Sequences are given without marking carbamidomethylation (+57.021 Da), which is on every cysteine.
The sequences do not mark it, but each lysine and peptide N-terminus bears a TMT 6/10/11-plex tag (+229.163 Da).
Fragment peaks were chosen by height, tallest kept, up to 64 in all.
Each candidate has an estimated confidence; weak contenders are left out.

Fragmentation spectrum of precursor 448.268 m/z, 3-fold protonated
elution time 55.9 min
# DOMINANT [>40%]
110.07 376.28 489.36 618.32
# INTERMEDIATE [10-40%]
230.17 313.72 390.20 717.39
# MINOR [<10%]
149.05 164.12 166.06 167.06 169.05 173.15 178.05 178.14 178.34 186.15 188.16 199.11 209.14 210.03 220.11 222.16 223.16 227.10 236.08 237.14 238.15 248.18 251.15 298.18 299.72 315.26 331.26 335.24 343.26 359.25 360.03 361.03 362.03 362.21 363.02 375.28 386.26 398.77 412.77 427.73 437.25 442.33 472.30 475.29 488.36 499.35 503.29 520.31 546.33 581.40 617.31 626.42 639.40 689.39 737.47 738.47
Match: CIDVHLK 0.99
Mods: only the fixed ones; Share of listed intensity explained: 78%; Residues the ladder does not order: none
Fragment assignments: 618.32: b_3 | 110.07: imm. H | 489.36: y_2 | 376.28: y_1 | 230.17: tag ion | 390.20: b_1 | 313.72: y_3(2+) | 717.39: b_4 | 237.14: VH internal | 503.29: b_2 | 223.16: HL-CO internal | 362.21: a_1 | 626.42: y_3 | 251.15: HL internal | 689.39: a_4 | 475.29: a_2 | 209.14: VH-CO internal | 359.25: y_1-NH3 | 427.73: b_5(2+)

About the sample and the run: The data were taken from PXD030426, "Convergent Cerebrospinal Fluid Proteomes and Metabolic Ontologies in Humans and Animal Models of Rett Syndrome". The study's record names Homo sapiens and Rattus norvegicus. Protein digestion was performed with trypsin. Mass spectrometer Orbitrap Fusion Lumos, fragmentation HCD.